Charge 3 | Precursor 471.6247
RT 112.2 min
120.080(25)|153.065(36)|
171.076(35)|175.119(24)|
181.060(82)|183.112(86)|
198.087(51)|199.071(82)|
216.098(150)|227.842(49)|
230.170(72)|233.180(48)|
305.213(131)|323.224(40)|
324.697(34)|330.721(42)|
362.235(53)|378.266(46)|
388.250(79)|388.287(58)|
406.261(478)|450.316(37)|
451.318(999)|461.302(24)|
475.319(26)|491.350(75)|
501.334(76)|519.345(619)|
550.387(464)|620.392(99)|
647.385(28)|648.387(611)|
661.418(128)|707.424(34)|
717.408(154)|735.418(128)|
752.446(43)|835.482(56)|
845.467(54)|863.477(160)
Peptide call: [TMTpro]-TLESQVK[TMTpro]
Est. probability: 0.99
Elemental formula: C50[13C]14H111N11[15N]4O19; Explained intensity: 82%; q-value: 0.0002
Fragment matches:
120.080(25) <n/a>|153.065(36) <n/a>|
171.076(35) <n/a>|175.119(24) <n/a>|
181.060(82) <n/a>|183.112(86) <n/a>|
198.087(51) <int SQ-H2O>|199.071(82) <n/a>|
216.098(150) <int SQ>|227.842(49) <n/a>|
230.170(72) <n/a>|233.180(48) <n/a>|
305.213(131) <cleaved tag>|323.224(40) <n/a>|
324.697(34) <n/a>|330.721(42) <n/a>|
362.235(53) <n/a>|378.266(46) <a1+>|
388.250(79) <n/a>|388.287(58) <n/a>|
406.261(478) <b1+>|450.316(37) <n/a>|
451.318(999) <y1+>|461.302(24) <n/a>|
475.319(26) <n/a>|491.350(75) <a2+>|
501.334(76) <b2-H2O+>|519.345(619) <b2+>|
550.387(464) <y2+>|620.392(99) <a3+>|
647.385(28) <n/a>|648.387(611) <b3+>|
661.418(128) <y3-NH3+>|707.424(34) <a4+>|
717.408(154) <b4-H2O+>|735.418(128) <b4+>|
752.446(43) <n/a>|835.482(56) <a5+>|
845.467(54) <b5-H2O+>|863.477(160) <b5+>

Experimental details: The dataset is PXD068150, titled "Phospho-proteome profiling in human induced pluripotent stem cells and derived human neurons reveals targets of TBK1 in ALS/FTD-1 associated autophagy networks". The material is from Homo sapiens. The digest was prepared with trypsin. The method of fragmentation was HCD.